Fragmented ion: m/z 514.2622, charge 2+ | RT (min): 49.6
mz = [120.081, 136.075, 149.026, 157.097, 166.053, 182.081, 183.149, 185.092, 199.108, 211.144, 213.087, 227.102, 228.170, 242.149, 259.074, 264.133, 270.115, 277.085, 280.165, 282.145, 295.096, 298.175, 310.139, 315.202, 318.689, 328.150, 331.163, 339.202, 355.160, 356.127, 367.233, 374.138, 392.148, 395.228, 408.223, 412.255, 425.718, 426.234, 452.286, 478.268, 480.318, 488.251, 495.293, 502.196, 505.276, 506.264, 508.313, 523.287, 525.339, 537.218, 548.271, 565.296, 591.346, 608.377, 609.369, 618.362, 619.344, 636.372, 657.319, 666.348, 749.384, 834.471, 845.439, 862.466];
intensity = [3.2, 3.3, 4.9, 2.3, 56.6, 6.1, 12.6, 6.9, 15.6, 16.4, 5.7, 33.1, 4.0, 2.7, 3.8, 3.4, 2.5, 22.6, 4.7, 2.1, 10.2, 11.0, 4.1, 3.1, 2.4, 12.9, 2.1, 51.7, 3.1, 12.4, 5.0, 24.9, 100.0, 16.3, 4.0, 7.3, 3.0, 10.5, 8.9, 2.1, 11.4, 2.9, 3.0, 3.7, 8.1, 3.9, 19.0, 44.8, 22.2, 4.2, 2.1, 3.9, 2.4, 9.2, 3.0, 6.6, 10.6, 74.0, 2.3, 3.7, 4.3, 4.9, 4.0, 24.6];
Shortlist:
  IPSPLQPEM(+15.99) - high
Calculated monoisotopic mass: 1026.5056 Da; Precursor error: +4.1 ppm; Share of listed intensity explained: 82%; Bonds covered: 7 of 8; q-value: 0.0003; Protein: Protein lin-37 homolog (LIN37, Q96GY3); Location: 180-188; Observed mass: 1026.510 Da; Order not fixed by the main ion series: I1-P2
Annotated peaks:
* 157.10 = internal PS-CO
* 166.05 = y1
* 183.15 = a2
* 185.09 = internal PS
* 199.11 = internal PE-CO
* 211.14 = b2
* 227.10 = internal PE
* 242.15 = internal LQ
* 264.13 = internal PSP-H2O
* 277.09 = y2-H2O
* 280.17 = b3-H2O
* 282.15 = internal PSP
* 295.10 = y2
* 298.18 = b3
* 328.15 = y3-CH4SO
* 339.20 = internal PLQ
* 355.16 = internal QPE
* 367.23 = a4
* 374.14 = y3-H2O
* 392.15 = y3
* 395.23 = b4
* 426.23 = internal SPLQ
* 480.32 = a5
* 502.20 = y4-H2O
* 508.31 = b5
* 523.29 = internal PSPLQ
* 565.30 = internal PLQPE
* 608.38 = a6
* 618.36 = b6-H2O
* 619.34 = b6-NH3
* 636.37 = b6
* 666.35 = y6-CH4SO
* 834.47 = a8
* 845.44 = b8-NH3
* 862.47 = b8

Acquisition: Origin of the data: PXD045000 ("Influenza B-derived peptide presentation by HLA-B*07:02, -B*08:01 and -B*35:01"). Sample source (organism): Homo sapiens. The sample: strain: C1R.B*35:01; material: B-lymphoblastoid cells; genotype: transfected with HLA-B*35:01; treatment: uninfected; extract: HLA class I peptides immunopurified with W6/32 antibody; fraction: pool 8. Proteolytic digestion was not part of the sample preparation. Data were collected on Q Exactive.